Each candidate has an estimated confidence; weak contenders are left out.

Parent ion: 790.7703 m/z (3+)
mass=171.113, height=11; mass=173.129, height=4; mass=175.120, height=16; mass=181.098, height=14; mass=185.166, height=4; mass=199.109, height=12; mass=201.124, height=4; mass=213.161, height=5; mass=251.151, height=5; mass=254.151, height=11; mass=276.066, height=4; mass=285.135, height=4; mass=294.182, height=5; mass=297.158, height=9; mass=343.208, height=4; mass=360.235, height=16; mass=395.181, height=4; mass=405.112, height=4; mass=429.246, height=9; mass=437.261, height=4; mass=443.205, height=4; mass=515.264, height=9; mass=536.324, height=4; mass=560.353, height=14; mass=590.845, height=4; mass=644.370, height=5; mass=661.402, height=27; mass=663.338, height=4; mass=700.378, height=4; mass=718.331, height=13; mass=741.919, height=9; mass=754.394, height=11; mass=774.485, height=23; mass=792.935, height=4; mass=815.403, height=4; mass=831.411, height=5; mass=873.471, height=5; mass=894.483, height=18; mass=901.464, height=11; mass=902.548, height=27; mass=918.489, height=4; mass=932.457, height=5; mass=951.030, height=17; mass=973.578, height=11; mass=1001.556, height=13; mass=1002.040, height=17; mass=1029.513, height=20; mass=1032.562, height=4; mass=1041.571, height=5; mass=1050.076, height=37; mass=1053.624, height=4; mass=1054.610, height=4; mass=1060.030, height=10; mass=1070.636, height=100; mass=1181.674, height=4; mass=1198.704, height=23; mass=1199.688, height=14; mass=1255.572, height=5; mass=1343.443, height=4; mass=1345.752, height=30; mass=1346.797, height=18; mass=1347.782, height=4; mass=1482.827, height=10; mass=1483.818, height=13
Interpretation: ASLPTLGFTHFQPAQLTTVGKR
Estimated confidence: almost certain, 99%
Calculated monoisotopic mass: 2369.2856 Da; Intensity explained: 69%; Protein match: Adenylosuccinate lyase (ADSL, P30566); Protein positions: 150-171; Measured neutral mass: 2369.289 Da
Explained peaks:
  171.113 internal LG
  173.129 internal SL-CO
  175.120 y1+
  181.098 internal PT-H2O
  199.109 internal PT
  201.124 internal SL
  254.151 b3-H2O+
  285.135 internal HF
  297.158 internal QPA
  343.208 y3-NH3+
  360.235 y3+
  443.205 internal GFTH
  560.353 y5+
  590.845 y11-H2O++
  644.370 y6-NH3+
  661.402 y6+
  741.919 y13++
  774.485 y7+
  894.483 y16++
  902.548 y8+
  951.030 y17++
  973.578 y9+
  1001.556 y18++
  1041.571 y19-NH3++
  1050.076 y19++
  1053.624 y10-NH3+
  1070.636 y10+
  1181.674 y11-NH3+
  1198.704 y11+
  1345.752 y12+
  1482.827 y13+
  1483.818 y13+ 13C

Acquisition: organism=Homo sapiens. The sample: material: cultured colon cancer cells; method: Q Exactive LC-MS/MS. The protein sample was treated with trypsin for digestion. Fragmented using HCD.